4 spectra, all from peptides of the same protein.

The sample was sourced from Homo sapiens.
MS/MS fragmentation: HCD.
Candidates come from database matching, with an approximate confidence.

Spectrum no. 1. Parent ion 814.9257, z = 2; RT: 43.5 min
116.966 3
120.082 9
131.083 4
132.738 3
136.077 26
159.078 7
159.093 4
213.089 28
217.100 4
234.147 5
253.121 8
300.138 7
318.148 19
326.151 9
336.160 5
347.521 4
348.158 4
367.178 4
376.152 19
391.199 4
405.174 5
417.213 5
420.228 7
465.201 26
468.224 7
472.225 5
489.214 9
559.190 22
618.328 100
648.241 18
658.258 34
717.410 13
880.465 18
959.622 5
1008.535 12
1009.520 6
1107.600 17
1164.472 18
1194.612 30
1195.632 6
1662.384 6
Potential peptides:
1) FSTVSVQYVPTWSK 0.99
Peak assignments: 120.082 (immonium F), 136.077 (immonium Y), 159.093 (immonium W), 217.100 (b2-H2O), 234.147 (y2), 318.148 (b3-H2O), 336.160 (b3), 391.199 (internal-VQY), 417.213 (b4-H2O), 420.228 (y3), 472.225 (internal-PTWS), 618.328 (y5), 717.410 (y6), 880.465 (y7), 1008.535 (y8), 1107.600 (y9), 1194.612 (y10)

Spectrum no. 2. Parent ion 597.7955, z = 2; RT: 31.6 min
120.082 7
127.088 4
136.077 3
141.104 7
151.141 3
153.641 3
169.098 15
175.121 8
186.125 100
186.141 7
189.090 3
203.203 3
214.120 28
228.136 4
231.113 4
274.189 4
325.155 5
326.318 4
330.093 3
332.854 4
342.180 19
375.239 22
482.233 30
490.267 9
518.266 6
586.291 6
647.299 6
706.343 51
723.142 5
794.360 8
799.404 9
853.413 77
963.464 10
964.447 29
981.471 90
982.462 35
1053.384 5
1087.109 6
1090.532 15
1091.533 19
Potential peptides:
1) NVQFSEDTVR 0.99
Peak assignments: 120.082 (immonium F), 175.121 (y1), 186.125 (a2), 214.120 (b2), 228.136 (internal-VQ), 274.189 (y2), 325.155 (b3-NH3), 342.180 (b3), 375.239 (y3), 482.233 (y8-H2O++), 490.267 (y4), 706.343 (y6), 853.413 (y7), 963.464 (y8-H2O), 964.447 (y8-NH3), 981.471 (y8)

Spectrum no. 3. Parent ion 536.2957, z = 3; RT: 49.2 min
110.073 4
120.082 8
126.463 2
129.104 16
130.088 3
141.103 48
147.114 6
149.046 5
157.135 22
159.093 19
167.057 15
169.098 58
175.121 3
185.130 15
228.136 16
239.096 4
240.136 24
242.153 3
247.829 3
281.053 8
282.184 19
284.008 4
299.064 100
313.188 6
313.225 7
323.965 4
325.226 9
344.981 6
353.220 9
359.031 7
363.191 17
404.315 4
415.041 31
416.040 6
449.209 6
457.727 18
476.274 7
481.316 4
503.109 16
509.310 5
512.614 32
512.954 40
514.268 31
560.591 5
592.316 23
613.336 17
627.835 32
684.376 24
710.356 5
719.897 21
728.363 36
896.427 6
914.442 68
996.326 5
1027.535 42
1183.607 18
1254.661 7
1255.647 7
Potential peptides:
1) APALAGVLWDHLSEK 0.99
Peak assignments: 110.073 (immonium H), 129.104 (y1-H2O), 130.088 (y1-NH3), 141.103 (a2), 147.114 (y1), 157.135 (internal-AL-CO), 159.093 (immonium W), 169.098 (b2), 185.130 (internal-AL), 228.136 (internal-AGV), 240.136 (b3), 242.153 (internal-LAG), 282.184 (internal-PAL), 313.188 (internal-ALAG), 325.226 (a4), 353.220 (b4), 363.191 (y3), 449.209 (y7-NH3++), 457.727 (y7++), 476.274 (y4), 509.310 (internal-PALAGV), 512.614 (y14+++), 514.268 (y8++), 592.316 (y10++), 613.336 (y5), 627.835 (y11++), 684.376 (y12++), 710.356 (y6-H2O), 719.897 (y13++), 728.363 (y6), 896.427 (y7-H2O), 914.442 (y7), 1027.535 (y8), 1183.607 (y10), 1254.661 (y11)

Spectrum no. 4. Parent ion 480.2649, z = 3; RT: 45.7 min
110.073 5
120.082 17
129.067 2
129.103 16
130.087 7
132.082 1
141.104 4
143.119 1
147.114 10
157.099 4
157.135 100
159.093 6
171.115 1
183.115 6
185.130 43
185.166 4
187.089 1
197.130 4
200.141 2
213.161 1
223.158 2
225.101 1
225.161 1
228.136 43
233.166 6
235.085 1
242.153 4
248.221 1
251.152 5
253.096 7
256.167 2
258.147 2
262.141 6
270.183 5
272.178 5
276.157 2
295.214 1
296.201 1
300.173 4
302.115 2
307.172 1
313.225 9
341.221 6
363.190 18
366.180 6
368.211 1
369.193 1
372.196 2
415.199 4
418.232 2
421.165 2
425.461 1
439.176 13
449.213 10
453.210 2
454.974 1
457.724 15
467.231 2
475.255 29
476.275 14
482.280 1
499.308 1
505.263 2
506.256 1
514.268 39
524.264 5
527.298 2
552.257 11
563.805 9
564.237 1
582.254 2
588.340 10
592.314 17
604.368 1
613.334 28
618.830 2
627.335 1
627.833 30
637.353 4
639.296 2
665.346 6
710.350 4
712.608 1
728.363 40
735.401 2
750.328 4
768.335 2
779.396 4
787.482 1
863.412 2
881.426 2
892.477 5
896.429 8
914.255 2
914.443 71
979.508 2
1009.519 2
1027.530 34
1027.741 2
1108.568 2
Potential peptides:
1) ALAGVLWDHLSEK 0.99
Peak assignments: 110.073 (immonium H), 129.067 (internal-AG), 129.103 (y1-H2O), 130.087 (y1-NH3), 147.114 (y1), 157.099 (internal-GV), 157.135 (a2), 159.093 (immonium W), 185.130 (b2), 185.166 (internal-VL-CO), 213.161 (internal-VL), 223.158 (internal-HL-CO), 225.101 (internal-DH-CO), 228.136 (internal-AGV), 242.153 (internal-LAG), 251.152 (internal-HL), 253.096 (internal-DH), 256.167 (b3), 258.147 (y2-H2O), 270.183 (internal-GVL), 272.178 (internal-LW-CO), 276.157 (y2), 300.173 (internal-LW), 302.115 (internal-WD), 307.172 (y5++), 341.221 (internal-LAGV), 363.190 (y3), 366.180 (internal-DHL), 415.199 (internal-LWD), 439.176 (internal-WDH), 449.213 (y7-NH3++), 453.210 (internal-DHLS), 457.724 (y7++), 467.231 (internal-HLSE), 476.275 (y4), 505.263 (y8-H2O++), 514.268 (y8++), 552.257 (internal-LWDH), 563.805 (y9++), 592.314 (y10++), 613.334 (y5), 618.830 (y11-H2O++), 627.833 (y11++), 710.350 (y6-H2O), 728.363 (y6), 896.429 (y7-H2O), 914.443 (y7), 1009.519 (y8-H2O), 1027.530 (y8)

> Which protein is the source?
Serine/threonine-protein kinase 32C (STK32C, Q86UX6).

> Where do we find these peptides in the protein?
NVQFSEDTVR (185-194), FSTVSVQYVPTWSK (310-323), APALAGVLWDHLSEK (350-364), ALAGVLWDHLSEK (352-364).

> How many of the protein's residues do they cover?
8% of the protein: 39 of 486 residues.